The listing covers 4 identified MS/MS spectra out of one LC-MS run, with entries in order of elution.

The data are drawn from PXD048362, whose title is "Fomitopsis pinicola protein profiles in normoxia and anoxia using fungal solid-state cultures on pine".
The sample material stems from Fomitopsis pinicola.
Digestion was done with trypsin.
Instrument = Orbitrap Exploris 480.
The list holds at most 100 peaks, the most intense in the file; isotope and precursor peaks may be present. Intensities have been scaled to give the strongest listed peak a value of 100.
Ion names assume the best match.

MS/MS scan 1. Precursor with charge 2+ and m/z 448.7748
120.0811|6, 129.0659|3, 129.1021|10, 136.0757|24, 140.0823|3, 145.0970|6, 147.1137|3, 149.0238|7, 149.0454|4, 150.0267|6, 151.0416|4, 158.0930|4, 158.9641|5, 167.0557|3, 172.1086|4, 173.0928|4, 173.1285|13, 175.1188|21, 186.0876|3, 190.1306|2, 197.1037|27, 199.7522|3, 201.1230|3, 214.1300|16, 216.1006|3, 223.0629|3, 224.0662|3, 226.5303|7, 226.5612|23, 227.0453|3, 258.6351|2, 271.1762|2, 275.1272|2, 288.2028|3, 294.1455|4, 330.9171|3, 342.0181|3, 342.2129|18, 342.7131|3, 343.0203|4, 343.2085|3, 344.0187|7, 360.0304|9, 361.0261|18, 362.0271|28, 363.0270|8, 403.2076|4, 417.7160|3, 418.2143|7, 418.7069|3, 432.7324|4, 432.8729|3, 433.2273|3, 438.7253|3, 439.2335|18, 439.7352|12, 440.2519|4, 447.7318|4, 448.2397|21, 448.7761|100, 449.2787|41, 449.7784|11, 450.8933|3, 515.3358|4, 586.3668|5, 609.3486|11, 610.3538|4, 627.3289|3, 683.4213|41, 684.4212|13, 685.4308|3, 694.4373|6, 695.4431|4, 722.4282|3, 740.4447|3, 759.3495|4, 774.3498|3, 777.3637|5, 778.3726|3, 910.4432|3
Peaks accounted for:
y1 +R: 175.12
y2 +I: 288.20
y5 +ALN: 586.37
y6 +P: 683.42
y6^2+: 342.21
b2 +GR: 214.13
b6: 609.35
b7 +I: 722.43
y1-17: 158.09
y2-17: 271.18
b2-17: 197.10
a7: 694.44
precursor^2+: 448.78
y6^2+ isotope: 342.71
precursor^2+ isotope: 449.28
precursor^2+ 2nd isotope: 449.78
b6 isotope: 610.35
y6 isotope: 684.42
y6 2nd isotope: 685.43
a7 isotope: 695.44
Top hit: GRPALNIR, probability 90%
Modifications: none; Calculated monoisotopic mass: 895.5352 Da; Error: -0.2 ppm; Matched intensity: 48%; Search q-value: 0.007

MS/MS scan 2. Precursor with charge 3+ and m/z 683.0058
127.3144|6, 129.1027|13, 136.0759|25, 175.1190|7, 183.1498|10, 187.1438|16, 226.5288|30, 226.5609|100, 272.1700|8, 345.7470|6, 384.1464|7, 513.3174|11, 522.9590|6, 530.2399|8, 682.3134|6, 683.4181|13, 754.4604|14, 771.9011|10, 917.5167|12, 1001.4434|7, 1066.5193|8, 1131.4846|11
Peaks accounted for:
y1 +R: 175.12
y2 +P: 272.17
y4 +QL: 513.32
y7 +AAV: 754.46
y8 +Y: 917.52
y14^2+: 771.90
b10^2+: 530.24
imm(Y): 136.08
Top hit: SGM(ox)NVGRDEPAYAAVQLPR, probability 90%
Modifications: oxidation on M3; Calculated monoisotopic mass: 2045.9953 Da; Error: +0.1 ppm; Matched intensity: 29%; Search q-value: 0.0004

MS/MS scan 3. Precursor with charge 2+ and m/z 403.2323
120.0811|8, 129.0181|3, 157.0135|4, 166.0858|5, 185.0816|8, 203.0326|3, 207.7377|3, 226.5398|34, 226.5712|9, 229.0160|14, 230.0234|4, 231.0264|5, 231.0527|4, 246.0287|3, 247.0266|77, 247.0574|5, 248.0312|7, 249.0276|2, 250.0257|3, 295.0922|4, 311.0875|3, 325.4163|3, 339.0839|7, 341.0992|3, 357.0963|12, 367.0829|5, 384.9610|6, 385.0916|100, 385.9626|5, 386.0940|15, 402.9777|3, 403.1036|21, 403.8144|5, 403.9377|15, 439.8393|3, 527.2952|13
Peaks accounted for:
y1 +F: 166.09
b5: 527.30
imm(F): 120.08
Top hit: RGVVDLF, probability 90%
Modifications: none; Calculated monoisotopic mass: 804.4494 Da; Error: +0.8 ppm; Matched intensity: 6%; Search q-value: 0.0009

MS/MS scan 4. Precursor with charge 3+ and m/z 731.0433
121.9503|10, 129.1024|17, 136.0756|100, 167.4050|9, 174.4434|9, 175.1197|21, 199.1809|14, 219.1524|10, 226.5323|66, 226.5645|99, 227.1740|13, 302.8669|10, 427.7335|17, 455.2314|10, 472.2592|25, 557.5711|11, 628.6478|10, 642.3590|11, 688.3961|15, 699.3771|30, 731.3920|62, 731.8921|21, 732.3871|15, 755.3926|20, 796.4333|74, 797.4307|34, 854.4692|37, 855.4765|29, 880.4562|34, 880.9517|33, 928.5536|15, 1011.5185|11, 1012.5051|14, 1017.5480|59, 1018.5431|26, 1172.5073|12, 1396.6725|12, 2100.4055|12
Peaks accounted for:
y1 +R: 175.12
y4 +PAE: 472.26
y6 +GL: 642.36
y7 +G: 699.38
y8 +P: 796.43
y10 +TN: 1011.52
b8: 854.47
b8^2+: 427.73
b9 +Y: 1017.55
y4-17: 455.23
imm(Y): 136.08
y8 isotope: 797.43
b8 isotope: 855.48
b9 isotope: 1018.54
Top hit: RLDVAIDAYYTNPGGLPAER, probability 90%
Modifications: none; Calculated monoisotopic mass: 2190.1069 Da; Error: +0.5 ppm; Matched intensity: 47%; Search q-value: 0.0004